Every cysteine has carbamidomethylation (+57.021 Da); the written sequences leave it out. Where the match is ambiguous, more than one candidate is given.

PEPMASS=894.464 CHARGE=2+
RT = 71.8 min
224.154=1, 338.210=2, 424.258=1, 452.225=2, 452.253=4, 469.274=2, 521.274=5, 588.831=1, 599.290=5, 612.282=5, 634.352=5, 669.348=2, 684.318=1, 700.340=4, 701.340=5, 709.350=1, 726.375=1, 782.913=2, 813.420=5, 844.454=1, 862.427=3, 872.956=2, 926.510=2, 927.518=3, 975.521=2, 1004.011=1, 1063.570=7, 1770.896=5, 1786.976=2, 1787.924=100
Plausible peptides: {"(pyro)-QLLNCLHIITFYNR": 0.99}
Modified residues: cyclisation to pyroglutamate on the N-terminus | Chemical formula: C82H126N22O21S | Monoisotopic mass: 1786.9189 Da | Matched intensity: 79% | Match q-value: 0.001 | Order not shown by the fragments: Q1-L3, Y12-R14
Peak labels: 452.225 (y3); 599.290 (y4); 700.340 (y5); 813.420 (y6); 926.510 (y7); 1063.570 (y8); 588.831 (y9++); 338.210 (b3); 452.253 (b4); 612.282 (b5); 862.427 (b7); 975.521 (b8); 424.258 (a4); 1787.924 (precursor)

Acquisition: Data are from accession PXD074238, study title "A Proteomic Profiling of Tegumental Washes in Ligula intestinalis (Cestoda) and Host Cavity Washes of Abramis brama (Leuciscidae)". The sample: extract: PBS wash with protease inhibitors. Peptides were generated by digestion with trypsin. The mass spectrometer used for acquisition was timsTOF Pro.